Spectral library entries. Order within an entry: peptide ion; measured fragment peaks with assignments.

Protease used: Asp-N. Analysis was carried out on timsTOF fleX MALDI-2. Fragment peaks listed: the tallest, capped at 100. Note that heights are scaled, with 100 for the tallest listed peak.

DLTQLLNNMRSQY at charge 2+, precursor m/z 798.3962
197.138	4	?
201.133	21	?
212.115	3	?
216.109	3	?
229.099	8	?
229.127	17	?
230.125	20	?
242.160	3	?
247.128	3	?
271.132	4	?
297.166	3	?
312.164	13	?
313.163	5	?
325.193	3	?
329.184	9	?
330.172	16	b3
337.164	5	?
340.155	3	?
342.182	6	?
343.185	6	?
343.199	6	internal LTQ
347.201	7	?
353.182	3	?
355.168	2	?
373.184	4	?
375.184	4	internal MRS
394.217	2	?
397.245	3	?
411.265	3	?
440.216	13	b4-18
441.227	3	?
454.191	3	?
455.176	2	?
458.229	14	b4
465.156	4	?
482.186	5	?
488.209	3	?
493.278	3	?
499.212	2	?
516.238	3	internal NNMR
521.261	4	?
526.294	3	?
527.191	4	?
536.247	13	y4-17
547.205	2	?
549.265	4	?
553.273	27	y4
553.304	5	b5-18
559.277	3	?
571.306	17	b5
571.322	3	?
572.322	4	?
586.298	3	?
604.265	3	?
612.297	3	?
624.810	2	y10-18(2+)
625.316	4	y10-17(2+)
629.320	3	?
635.296	3	?
643.330	3	?
664.294	3	?
667.356	2	b6-17
684.316	16	y5
684.389	5	b6
685.310	8	?
743.400	3	?
749.332	6	?
751.350	4	?
760.302	5	?
780.874	2	?
781.330	3	y6-17
800.370	3	?
816.410	8	?
826.388	3	?
844.404	6	?
860.327	3	?
862.415	11	?
863.435	3	?
879.334	2	?
895.358	6	?
895.378	7	y7-17
912.396	100	y7
923.367	3	?
929.496	3	?
940.458	3	?
975.501	4	?
977.501	3	?
979.481	2	?
1008.463	13	y8-17
1025.479	94	y8
1036.457	6	?
1103.563	5	?
1138.568	58	y9
1149.527	4	?
1201.611	4	?
1249.597	6	y10-17
1259.661	3	?
1266.632	16	y10
1268.651	5	b11-18
1367.672	5	y11
Est. probability: 0.99